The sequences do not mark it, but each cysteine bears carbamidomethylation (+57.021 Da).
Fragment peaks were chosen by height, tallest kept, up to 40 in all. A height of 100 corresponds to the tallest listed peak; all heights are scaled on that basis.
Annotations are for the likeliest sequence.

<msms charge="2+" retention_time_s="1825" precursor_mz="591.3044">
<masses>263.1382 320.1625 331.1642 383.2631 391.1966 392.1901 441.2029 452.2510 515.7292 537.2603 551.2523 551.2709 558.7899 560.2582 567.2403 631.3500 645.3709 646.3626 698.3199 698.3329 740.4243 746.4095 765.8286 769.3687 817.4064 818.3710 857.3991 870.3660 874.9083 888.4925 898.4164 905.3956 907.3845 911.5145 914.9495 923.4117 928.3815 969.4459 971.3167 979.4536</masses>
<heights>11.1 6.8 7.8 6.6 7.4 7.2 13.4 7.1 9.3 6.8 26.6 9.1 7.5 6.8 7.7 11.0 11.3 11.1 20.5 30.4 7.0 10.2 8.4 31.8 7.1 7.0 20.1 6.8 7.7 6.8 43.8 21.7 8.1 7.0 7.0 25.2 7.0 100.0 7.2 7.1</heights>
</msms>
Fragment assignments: y(5) = 551.25; y(6) +F = 698.33; y(7) +A = 769.37; y(8) +E = 898.42; y(9) +A = 969.45; b(6) = 631.35; y(8)-NH3++ = 441.20; internal AFT = 320.16
Rank 1: IVAEAFTGMSR, almost certain
Elemental formula: C51H84N14O16S
Precursor error: +2.7 ppm
Intensity explained: 46%
Precursor neutral mass: 1180.594 Da

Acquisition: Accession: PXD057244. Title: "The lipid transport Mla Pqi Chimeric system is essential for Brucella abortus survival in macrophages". Sample organism: Brucella abortus. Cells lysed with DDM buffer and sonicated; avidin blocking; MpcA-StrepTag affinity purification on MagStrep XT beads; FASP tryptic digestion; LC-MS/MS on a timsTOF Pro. Conditions of this sample: material: cell lysate; extract: Strep-tag affinity pull-down of MpcA (MagStrep XT beads). Proteins were proteolysed with trypsin. The data come from timsTOF Pro.